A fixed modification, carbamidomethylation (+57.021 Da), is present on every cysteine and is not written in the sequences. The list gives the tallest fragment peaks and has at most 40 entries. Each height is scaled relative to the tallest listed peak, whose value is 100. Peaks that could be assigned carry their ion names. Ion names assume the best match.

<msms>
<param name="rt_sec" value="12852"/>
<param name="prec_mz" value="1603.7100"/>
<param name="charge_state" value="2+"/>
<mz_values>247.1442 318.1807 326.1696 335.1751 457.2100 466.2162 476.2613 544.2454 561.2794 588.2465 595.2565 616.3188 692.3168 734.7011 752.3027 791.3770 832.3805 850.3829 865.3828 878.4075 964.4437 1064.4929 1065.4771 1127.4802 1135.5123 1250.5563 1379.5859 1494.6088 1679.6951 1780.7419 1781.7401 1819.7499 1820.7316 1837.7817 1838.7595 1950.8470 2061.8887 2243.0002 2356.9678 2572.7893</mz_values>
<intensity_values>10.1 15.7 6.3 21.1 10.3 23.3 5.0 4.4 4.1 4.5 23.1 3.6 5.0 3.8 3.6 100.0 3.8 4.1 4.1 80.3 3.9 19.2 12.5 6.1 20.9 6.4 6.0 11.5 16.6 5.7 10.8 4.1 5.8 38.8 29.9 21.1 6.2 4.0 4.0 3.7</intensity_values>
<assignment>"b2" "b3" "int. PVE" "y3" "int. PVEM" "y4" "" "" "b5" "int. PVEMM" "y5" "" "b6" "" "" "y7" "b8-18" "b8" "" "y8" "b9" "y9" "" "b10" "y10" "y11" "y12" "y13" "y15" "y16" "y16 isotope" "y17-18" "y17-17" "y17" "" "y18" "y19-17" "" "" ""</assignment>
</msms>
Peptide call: VFAWGMGTNYQLGTGQDEDAWSPVEMMGK selected as M+1 [good]
Molecular formula: C141H205N35O45S3
Theoretical neutral mass: 3204.3991 Da
Share of listed intensity explained: 86%
Bonds covered: 21 of 28

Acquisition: Source species: Homo sapiens. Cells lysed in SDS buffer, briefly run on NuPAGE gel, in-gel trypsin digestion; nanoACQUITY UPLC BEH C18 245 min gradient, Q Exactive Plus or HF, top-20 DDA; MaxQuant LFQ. The sample: strain: OVISE; material: cultured cells; genotype: ARID1A mutant with tet-inducible wild-type ARID1A; treatment: vehicle (DMSO); time: 96 h; medium: RPMI 1640 with 10% fetal calf serum. Digestion: trypsin. MS2 fragmentation method: HCD.